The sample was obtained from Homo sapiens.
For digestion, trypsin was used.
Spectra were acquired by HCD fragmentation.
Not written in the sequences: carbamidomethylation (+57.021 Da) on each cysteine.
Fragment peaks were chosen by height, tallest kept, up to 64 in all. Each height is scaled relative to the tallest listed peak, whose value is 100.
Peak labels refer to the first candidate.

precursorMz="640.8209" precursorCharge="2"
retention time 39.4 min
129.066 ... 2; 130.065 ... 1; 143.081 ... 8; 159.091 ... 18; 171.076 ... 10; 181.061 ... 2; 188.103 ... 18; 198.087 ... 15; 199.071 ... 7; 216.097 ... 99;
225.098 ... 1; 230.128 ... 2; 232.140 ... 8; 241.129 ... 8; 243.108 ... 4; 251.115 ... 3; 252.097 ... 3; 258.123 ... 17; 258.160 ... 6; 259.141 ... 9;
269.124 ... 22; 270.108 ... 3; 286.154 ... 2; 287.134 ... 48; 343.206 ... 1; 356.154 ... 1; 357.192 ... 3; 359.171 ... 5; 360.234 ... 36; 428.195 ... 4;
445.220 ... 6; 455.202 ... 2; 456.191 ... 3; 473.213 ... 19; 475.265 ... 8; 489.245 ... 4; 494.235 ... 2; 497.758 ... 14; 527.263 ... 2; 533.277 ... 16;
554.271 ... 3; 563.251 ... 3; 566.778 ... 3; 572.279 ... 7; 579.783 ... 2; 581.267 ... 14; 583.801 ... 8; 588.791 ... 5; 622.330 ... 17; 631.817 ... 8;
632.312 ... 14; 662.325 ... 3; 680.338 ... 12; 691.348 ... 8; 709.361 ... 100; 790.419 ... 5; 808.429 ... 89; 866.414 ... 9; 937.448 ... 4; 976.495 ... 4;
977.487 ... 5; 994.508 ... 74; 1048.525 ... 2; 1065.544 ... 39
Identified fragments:
360.234 y3
475.265 y4
622.330 y5
709.361 y6
808.429 y7
994.508 y8
497.758 y8^2
1065.544 y9
533.277 y9^2
583.801 y10^2
216.097 b2
287.134 b3
473.213 b4
572.279 b5
343.206 y3-17
691.348 y6-18
790.419 y7-18
976.495 y8-18
977.487 y8-17
489.245 y8-17^2
1048.525 y9-17
198.087 b2-18
199.071 b2-17
269.124 b3-18
270.108 b3-17
455.202 b4-18
456.191 b4-17
554.271 b5-18
188.103 a2
259.141 a3
445.220 a4
631.817 p-18^2
632.312 p-17^2
230.128 internal AW-28
258.123 internal AW
258.160 internal WV-28
286.154 internal WV
357.192 internal AWV
359.171 internal TAW
159.091 imm. W
Candidates: {"NTAWVSFDGRK": 0.99}
PTMs: none
Chemical formula: C57H85N17O17
Theoretical neutral mass: 1279.6309 Da
Mass error: -2.9 ppm
Intensity explained: 87%
Cleavages seen: 8 of 10
Species: Homo sapiens
Measured neutral mass: 1279.627 Da